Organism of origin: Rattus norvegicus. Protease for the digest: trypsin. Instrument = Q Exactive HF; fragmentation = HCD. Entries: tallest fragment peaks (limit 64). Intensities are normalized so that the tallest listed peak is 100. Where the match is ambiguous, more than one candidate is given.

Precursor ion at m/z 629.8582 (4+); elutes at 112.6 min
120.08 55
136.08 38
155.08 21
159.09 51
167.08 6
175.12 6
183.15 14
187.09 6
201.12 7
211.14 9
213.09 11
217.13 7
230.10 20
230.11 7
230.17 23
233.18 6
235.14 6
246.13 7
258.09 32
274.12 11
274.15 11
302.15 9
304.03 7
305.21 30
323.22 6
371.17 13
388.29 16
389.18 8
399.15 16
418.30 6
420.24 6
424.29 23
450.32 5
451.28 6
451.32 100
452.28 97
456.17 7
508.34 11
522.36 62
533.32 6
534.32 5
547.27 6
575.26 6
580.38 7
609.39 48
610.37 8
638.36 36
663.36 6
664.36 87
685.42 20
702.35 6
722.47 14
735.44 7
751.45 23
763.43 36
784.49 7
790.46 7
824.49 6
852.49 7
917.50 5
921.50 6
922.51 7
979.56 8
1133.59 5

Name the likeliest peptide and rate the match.
[TMTpro]-FWITNGPDADVLVVYAK[TMTpro] 0.99

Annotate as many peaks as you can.
451.32 = y1+ +K[TMTpro], 522.36 = y2+ +A, 685.42 = y3+ +Y, 784.49 = y4+ +V, 452.28 = b1+ +[TMTpro]-F, 638.36 = b2+ +W, 751.45 = b3+ +I, 852.49 = b4+ +T, 424.29 = a1+, 610.37 = a2+, 155.08 = internal GP, 213.09 = internal PD, 399.15 = internal PDAD, 120.08 = Imm-F, 136.08 = Imm-Y, 159.09 = Imm-W, 305.21 = cleaved tag